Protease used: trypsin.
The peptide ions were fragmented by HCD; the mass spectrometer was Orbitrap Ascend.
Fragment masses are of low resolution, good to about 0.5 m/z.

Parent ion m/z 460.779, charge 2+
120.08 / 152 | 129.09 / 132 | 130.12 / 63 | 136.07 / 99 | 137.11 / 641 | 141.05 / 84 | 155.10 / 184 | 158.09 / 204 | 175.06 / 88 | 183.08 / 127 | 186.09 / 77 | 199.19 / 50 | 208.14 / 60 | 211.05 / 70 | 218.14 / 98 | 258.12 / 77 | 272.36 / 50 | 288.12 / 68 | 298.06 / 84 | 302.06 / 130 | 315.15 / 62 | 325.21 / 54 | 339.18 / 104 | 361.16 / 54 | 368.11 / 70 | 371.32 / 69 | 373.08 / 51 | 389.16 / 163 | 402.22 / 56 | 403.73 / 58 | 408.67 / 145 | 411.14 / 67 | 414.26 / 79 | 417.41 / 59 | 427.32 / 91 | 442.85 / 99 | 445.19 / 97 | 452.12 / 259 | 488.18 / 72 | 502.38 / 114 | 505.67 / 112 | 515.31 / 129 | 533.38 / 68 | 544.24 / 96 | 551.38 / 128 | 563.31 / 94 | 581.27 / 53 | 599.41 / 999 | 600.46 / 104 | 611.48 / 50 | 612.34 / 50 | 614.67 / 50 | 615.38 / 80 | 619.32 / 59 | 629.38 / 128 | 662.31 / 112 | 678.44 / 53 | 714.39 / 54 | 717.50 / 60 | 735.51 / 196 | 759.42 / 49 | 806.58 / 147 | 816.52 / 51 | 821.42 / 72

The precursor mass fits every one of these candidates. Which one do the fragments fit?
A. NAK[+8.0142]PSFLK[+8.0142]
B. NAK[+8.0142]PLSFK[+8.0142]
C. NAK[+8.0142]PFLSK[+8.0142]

Candidate B: NAK[+8.0142]PLSFK[+8.0142].

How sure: confident
Interpreted peaks: 599.41 [y5]; 137.11 [y1-H2O]; 158.09 [a2]; 735.51 [y6]; 155.10 [y1]; 389.16 [y3]; 120.08 [immonium F]; 806.58 [y7]; 515.31 [b5-NH3]; 502.38 [y4]; 600.46 [y5 isotope]; 186.09 [b2]; 371.32 [y3-H2O]; 717.50 [y6-H2O]; 619.32 [b6]; 402.22 [b4-NH3]